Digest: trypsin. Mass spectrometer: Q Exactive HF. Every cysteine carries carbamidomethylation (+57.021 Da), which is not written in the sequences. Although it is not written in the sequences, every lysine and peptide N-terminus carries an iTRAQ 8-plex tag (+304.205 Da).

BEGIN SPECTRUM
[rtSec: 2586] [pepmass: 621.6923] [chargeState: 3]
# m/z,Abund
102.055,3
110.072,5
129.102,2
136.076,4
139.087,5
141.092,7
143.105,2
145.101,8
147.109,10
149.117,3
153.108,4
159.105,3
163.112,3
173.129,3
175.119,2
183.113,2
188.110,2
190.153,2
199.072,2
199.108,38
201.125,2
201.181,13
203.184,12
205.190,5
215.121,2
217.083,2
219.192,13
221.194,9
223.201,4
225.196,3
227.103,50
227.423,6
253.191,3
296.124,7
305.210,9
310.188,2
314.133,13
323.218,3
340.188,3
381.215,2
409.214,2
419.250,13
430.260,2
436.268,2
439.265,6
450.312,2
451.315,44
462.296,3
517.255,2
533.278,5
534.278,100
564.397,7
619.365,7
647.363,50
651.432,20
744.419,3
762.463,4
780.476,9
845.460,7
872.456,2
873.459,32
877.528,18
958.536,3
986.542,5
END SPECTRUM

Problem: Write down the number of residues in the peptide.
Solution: The peptide has 11 residues.

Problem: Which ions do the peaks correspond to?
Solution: 451.315 y1, 564.397 y2, 651.432 y3, 780.476 y4, 877.528 y5, 439.265 y5²⁺, 419.250 b1, 534.278 b2, 647.363 b3, 744.419 b4, 873.459 b5, 986.542 b6, 762.463 y4-H2O, 430.260 y5-H2O²⁺, 517.255 b2-NH3, 619.365 a3, 845.460 a5, 173.129 internal-SI-CO, 183.113 internal-SI-H2O, 199.072 internal-ES-H2O, 199.108 internal-PE-CO, 201.125 internal-SI, 217.083 internal-ES, 227.103 internal-PE, 296.124 internal-PES-H2O, 314.133 internal-PES, 102.055 E immonium, 305.210 cleaved tag

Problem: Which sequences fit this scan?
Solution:
  NDIPEIPESIK (confidence 99%)

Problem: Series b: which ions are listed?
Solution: b1, b2, b3, b4, b5 and b6.

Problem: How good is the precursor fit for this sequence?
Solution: The calculated value is m/z 621.6943, and the resulting error is -3.2 ppm.

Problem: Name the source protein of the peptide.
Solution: Protein scribble homolog (SCRIB, A0A452F8T4), residues 92 to 102.